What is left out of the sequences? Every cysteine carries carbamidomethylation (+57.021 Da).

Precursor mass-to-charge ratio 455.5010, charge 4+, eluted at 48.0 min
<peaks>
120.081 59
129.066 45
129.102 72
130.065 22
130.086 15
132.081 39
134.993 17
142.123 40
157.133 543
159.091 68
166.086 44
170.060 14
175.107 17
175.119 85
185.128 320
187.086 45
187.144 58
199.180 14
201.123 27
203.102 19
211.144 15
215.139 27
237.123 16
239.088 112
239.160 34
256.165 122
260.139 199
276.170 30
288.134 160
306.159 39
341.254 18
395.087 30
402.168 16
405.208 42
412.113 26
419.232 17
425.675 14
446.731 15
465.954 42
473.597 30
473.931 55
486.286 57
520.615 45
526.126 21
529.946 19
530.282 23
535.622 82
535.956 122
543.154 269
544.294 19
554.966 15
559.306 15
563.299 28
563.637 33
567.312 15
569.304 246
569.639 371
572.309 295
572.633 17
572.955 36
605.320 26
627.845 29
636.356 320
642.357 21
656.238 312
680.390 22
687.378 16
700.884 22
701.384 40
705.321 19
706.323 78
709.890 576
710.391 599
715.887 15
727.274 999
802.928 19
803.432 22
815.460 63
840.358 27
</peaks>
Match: ITWFKGDRPLSLTER
How sure: 99%
Modifications: none | Precursor mass error: -2.2 ppm | Species: Homo sapiens | Stretches of unproven order: G6-D7, P9-L10, S11-L12, T13-E14
Annotated peaks:
ion	m/z
immonium F	120.08
immonium W	159.09
y1	175.12
a2	187.14
b2	215.14
y3	405.21
y12^3	473.60
y8^2	486.29
y13^3	535.62
y13^3 isotope	535.96
y10-18^2	563.30
y14^3	569.30
y14^3 isotope	569.64
y10^2	572.31
y5	605.32
y11-17^2	627.85
y11^2	636.36
y12-18^2	700.88
y6-17	701.38
y12^2	709.89
y12^2 isotope	710.39
y13^2	802.93
y13^2 isotope	803.43
y7	815.46

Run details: The sample was taken from Homo sapiens. Protein digestion was performed with trypsin. The data were collected using HCD fragmentation.